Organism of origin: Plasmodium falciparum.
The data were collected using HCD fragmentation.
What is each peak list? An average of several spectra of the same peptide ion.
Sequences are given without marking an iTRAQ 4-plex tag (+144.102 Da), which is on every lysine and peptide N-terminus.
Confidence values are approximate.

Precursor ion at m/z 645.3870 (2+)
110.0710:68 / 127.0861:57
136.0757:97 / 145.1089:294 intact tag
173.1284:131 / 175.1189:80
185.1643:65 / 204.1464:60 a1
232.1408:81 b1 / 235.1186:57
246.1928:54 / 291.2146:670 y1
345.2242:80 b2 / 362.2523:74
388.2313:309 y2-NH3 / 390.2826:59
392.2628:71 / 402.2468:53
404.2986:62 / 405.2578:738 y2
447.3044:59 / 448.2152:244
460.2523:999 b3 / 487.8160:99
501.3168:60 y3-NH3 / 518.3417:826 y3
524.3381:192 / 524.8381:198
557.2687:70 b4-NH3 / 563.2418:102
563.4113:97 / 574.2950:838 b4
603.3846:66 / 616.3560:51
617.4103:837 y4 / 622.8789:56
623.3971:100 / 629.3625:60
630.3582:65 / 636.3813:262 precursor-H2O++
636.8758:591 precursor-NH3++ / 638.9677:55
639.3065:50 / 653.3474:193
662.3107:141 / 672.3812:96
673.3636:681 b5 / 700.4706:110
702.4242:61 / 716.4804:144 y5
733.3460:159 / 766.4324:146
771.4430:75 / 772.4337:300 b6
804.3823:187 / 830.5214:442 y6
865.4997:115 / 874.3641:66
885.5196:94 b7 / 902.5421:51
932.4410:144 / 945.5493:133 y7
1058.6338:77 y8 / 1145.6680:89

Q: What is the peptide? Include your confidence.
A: SLDNVVINK
Probability: 99%

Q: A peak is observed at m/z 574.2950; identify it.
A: The peak at m/z 574.2950 is assigned to b4, which represents the first 4 residues (SLDN), charge 1+.

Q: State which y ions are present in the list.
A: y1, y2, y3, y4, y5, y6, y7 and y8.